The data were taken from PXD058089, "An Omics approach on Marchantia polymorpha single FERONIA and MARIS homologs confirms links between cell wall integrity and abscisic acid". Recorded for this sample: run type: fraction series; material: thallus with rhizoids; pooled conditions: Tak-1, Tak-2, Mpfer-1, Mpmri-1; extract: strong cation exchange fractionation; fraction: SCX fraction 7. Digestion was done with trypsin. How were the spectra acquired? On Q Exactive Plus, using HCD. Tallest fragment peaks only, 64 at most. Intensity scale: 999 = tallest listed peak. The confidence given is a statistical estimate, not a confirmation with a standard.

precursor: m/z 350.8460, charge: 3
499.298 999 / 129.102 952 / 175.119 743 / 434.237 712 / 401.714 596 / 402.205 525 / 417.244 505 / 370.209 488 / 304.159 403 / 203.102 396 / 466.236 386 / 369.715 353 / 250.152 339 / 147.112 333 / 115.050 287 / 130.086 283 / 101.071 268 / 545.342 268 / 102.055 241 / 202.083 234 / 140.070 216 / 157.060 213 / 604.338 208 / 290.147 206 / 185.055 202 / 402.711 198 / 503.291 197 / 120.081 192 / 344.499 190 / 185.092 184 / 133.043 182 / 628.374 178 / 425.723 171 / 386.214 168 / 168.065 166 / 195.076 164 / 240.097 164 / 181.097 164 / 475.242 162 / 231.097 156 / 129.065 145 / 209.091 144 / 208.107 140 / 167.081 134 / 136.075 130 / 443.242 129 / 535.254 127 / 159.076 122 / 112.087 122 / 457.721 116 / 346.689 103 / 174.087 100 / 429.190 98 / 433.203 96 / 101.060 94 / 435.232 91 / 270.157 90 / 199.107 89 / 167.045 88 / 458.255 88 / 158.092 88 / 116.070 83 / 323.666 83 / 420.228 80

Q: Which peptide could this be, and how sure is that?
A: TEQM(ox)KLER (99%)

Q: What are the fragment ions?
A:
ion	m/z
y1	175.119
y6-18^2+	401.714
y6-17^2+	402.205
y3	417.244
y2	304.159
a2	203.102
y7-18^2+	466.236
Imm-Q	101.071
y4	545.342
Imm-E	102.055
y5-64	628.374
y7^2+	475.242
b2	231.097
y7-64^2+	443.242
Imm-R-17	112.087
y5^2+	346.689
y1-17	158.092

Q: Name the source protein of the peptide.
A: Uncharacterized protein (Mp_1g10200, A0AAF6ANJ5), residues 36 to 43.

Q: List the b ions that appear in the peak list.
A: b2.